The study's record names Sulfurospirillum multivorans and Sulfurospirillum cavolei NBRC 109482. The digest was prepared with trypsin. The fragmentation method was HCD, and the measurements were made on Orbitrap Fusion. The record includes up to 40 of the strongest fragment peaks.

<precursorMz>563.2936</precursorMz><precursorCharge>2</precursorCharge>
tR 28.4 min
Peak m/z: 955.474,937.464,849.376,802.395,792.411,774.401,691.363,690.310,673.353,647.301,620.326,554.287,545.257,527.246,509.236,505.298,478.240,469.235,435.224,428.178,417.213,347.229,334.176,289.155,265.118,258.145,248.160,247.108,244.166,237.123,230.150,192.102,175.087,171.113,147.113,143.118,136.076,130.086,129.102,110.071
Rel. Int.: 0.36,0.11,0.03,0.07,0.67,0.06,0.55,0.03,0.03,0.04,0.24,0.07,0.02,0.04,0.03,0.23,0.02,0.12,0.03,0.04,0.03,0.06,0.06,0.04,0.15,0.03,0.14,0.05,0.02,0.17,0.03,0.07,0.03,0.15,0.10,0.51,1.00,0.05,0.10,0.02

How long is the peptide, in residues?
A total of 11 residues.

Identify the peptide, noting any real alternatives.
GLYTADGTVTK
How sure: very high

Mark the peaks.
129.10 [y1-H2O]; 130.09 [y1-NH3]; 136.08 [imm. Y]; 143.12 [a2]; 147.11 [y1]; 171.11 [b2]; 230.15 [y2-H2O]; 237.12 [internal-YT-CO]; 247.11 [internal-YT-H2O]; 248.16 [y2]; 258.15 [internal-GTV]; 265.12 [internal-YT]; 334.18 [b3]; 347.23 [y3]; 417.21 [b4-H2O]; 435.22 [b4]; 469.24 [y9-H2O^2]; 478.24 [y9^2]; 505.30 [y5]; 554.29 [parent-H2O^2]; 620.33 [y6]; 673.35 [y7-H2O]; 691.36 [y7]; 774.40 [y8-H2O]; 792.41 [y8]; 937.46 [y9-H2O]; 955.47 [y9]

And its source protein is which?
Membrane protein (SMUL_0149, A0AA86AJ09, Sulfurospirillum multivorans), residues 357 to 367.

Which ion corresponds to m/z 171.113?
That peak, m/z 171.113, is b2: the first 2 residues (GL), charge 1+.